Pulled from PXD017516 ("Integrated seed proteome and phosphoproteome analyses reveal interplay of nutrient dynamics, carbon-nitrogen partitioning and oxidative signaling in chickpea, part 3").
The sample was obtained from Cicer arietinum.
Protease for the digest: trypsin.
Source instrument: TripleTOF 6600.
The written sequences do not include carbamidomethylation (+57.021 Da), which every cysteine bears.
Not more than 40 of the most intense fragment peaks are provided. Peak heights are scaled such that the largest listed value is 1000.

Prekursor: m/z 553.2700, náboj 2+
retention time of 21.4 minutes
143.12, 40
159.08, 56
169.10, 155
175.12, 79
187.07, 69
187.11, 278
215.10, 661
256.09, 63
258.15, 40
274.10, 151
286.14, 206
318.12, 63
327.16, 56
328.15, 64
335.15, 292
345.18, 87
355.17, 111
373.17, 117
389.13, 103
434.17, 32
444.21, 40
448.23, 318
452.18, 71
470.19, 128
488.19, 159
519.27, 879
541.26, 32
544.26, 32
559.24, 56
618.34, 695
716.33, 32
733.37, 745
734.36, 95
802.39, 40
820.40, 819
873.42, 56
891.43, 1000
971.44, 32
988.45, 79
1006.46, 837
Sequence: VDASDVAICR [almost certain, 99%]
Elemental formula: C44H76N14O17S | Monoisotopic mass: 1104.5234 Da | Bond coverage: 9 of 9 | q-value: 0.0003
Annotation: 159.08 is AS internal, 175.12 is y1, 187.07 is DA internal, 187.11 is a2, 215.10 is b2, 256.09 is DAS-H2O internal, 258.15 is a3, 274.10 is DAS internal, 286.14 is b3, 318.12 is y2-NH3, 335.15 is y2, 345.18 is a4, 355.17 is b4-H2O, 373.17 is b4, 389.13 is DASD internal, 448.23 is y3, 470.19 is b5-H2O, 488.19 is b5, 519.27 is y4, 544.26 is precursor-H2O^2, 618.34 is y5, 716.33 is y6-NH3, 733.37 is y6, 802.39 is y7-H2O, 820.40 is y7, 873.42 is y8-H2O, 891.43 is y8, 988.45 is y9-H2O, 1006.46 is y9